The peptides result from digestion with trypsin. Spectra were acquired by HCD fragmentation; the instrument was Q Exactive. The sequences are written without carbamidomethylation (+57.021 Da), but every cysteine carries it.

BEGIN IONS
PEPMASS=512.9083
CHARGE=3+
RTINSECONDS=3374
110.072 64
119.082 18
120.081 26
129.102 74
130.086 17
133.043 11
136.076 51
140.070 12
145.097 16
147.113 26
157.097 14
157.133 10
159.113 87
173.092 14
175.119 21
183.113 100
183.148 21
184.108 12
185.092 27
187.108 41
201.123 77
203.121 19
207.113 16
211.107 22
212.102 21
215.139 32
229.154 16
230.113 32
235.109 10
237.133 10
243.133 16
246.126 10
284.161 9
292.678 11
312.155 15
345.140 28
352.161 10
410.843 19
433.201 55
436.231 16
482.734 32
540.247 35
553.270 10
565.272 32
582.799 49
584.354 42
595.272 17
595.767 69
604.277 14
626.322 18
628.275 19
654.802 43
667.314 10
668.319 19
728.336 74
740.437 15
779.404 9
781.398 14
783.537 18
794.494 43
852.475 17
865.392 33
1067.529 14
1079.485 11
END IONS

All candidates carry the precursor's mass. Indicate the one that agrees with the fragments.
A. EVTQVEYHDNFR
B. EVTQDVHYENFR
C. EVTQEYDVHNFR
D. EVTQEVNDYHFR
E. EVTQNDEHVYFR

B (EVTQDVHYENFR). b and y ions matched in the spectrum: 6 for A, 11 for B, 6 for C, 5 for D and 6 for E.

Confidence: near certain
Labelled peaks: 175.12: y1, 436.23: y3, 565.27: y4, 728.34: y5, 865.39: y6, 433.20: y6^2+, 482.73: y7^2+, 1079.49: y8, 540.25: y8^2+, 604.28: y9^2+, 654.80: y10^2+, 595.27: y9-H2O^2+, 595.77: y9-NH3^2+, 211.11: b2-H2O, 312.16: b3-H2O, 201.12: a2, 212.10: TQ-H2O internal, 230.11: TQ internal, 237.13: VH internal, 345.14: TQD internal, 352.16: DVH internal, 110.07: Imm-H, 120.08: Imm-F, 136.08: Imm-Y